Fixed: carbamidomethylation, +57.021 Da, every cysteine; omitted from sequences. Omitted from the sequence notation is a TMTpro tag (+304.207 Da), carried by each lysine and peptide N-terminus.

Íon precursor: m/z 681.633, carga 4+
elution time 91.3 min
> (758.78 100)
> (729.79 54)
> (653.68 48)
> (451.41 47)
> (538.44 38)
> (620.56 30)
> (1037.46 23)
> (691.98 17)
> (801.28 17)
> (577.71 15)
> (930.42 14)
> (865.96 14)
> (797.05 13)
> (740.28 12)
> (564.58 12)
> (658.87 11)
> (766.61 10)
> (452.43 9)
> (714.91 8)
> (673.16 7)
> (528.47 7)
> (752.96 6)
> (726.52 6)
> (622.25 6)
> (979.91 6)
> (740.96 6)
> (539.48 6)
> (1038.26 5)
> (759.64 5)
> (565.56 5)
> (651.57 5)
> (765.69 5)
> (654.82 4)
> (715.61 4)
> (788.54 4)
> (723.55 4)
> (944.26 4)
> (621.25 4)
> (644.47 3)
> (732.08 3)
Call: KAEASFWTAEEVDLSK - 0.99
Mods: only the fixed ones | Chemical formula: C105[13C]21H198N22[15N]6O37 | Calculated monoisotopic mass: 2722.4999 Da | Share of listed intensity explained: 33% | Bond coverage: 8 of 15 | Neutral mass: 2722.503 Da | Order not fixed by the main ion series: K1-T8
What each peak is:
ion	m/z
y1	451.41
y1 13C	452.43
y2	538.44
y2 13C	539.48
y3	651.57
b8^2	765.69
y4	766.61
b9^2	801.28
b10^2	865.96
b11^2	930.42
b12^2	979.91
b13^2	1037.46

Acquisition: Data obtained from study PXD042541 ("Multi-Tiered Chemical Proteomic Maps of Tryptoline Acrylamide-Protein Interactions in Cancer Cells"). The sample was obtained from Homo sapiens. Conditions of this sample: strain: Ramos; material: cells. The digest was prepared with trypsin. MS2 fragmentation method: CID. Fragment tolerance: 0.5 m/z.